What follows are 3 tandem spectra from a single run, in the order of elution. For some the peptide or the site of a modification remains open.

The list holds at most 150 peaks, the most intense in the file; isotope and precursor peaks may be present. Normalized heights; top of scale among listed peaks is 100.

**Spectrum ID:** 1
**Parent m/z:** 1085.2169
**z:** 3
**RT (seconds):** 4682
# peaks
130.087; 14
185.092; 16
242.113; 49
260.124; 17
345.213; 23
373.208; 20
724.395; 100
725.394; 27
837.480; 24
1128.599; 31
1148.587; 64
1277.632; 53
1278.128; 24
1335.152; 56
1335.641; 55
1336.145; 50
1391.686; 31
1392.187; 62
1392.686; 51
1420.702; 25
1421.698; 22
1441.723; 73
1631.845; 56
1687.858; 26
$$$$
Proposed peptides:
- TTGIVLDSGDGVTH(+57.02)NVPIYEGYALPHAIMR [25%]
- TTGIVLDSGDGVTHNVPIYE(+57.02)GYALPHAIMR [5%]
Marked peaks, taking the likeliest candidate: b2-18 = 185.092, b3-18 = 242.113, b3 = 260.124, a4 = 345.213, b4 = 373.208, y6 = 724.395, y6+i = 725.394, y7 = 837.480, y10 = 1128.599, y23^2 = 1277.632, y23^2+i = 1278.128, y24^2 = 1335.152, y25^2 = 1391.686, y25^2+i = 1392.187, y25^2+2i = 1392.686, y12 = 1420.702, y12+i = 1421.698

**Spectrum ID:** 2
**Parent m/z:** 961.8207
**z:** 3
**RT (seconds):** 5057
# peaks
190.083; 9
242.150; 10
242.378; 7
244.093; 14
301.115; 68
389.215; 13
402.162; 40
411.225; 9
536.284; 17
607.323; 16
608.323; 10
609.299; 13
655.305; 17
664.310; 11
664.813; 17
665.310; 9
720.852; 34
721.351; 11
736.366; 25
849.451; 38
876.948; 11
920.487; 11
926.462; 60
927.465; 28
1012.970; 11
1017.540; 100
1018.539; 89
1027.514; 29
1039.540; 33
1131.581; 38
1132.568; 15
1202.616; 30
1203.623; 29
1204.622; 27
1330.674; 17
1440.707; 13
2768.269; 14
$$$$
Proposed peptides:
- (+57.02)-DQTPGKGTLEDQIIQANPALEAFGNAK [65%]
Marked peaks: int QI = 242.150, int DQ = 244.093, b2 = 301.115, y4 = 389.215, b3 = 402.162, int PALE = 411.225, y5 = 536.284, y6 = 607.323, y6+i = 608.323, b12-18^2 = 655.305, b12^2 = 664.310, b12^2+i = 664.813, b12^2+2i = 665.310, b13^2 = 720.852, b13^2+i = 721.351, y7 = 736.366, y8 = 849.451, b16^2 = 876.948, y9 = 920.487, y10 = 1017.540, y10+i = 1018.539, y11 = 1131.581, y12 = 1202.616, y12+i = 1203.623, y12+2i = 1204.622, y13 = 1330.674, b13 = 1440.707

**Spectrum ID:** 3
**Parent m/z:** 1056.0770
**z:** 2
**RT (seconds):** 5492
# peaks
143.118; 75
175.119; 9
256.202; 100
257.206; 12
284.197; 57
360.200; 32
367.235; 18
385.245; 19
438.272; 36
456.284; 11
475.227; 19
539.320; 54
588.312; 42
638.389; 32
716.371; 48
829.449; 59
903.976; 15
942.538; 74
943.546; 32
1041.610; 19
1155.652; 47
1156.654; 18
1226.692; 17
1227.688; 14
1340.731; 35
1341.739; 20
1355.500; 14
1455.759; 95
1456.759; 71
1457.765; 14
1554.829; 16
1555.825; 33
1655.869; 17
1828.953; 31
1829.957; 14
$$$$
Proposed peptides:
- (+57.02)-ILTATVDNANVLLQIDNAR [70%]
Marked peaks: a1 = 143.118, y1 = 175.119, a2 = 256.202, a2+i = 257.206, b2 = 284.197, y3 = 360.200, b3-18 = 367.235, b3 = 385.245, b4-18 = 438.272, b4 = 456.284, y4 = 475.227, b5-18 = 539.320, y5 = 588.312, b6-18 = 638.389, y6 = 716.371, y7 = 829.449, y8 = 942.538, y8+i = 943.546, y9 = 1041.610, y10 = 1155.652, y10+i = 1156.654, y11 = 1226.692, y11+i = 1227.688, y12 = 1340.731, y12+i = 1341.739, y13 = 1455.759, y13+i = 1456.759, y13+2i = 1457.765, y14 = 1554.829, y15 = 1655.869

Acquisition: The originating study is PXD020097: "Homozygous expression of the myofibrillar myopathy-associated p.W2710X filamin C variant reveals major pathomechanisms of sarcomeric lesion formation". Source species: Mus musculus. Sample details: material: soleus muscle fiber sarcoplasm, laser-microdissected; extract: tryptic digest. Digestion of the proteins employed trypsin. Instrument: Q Exactive.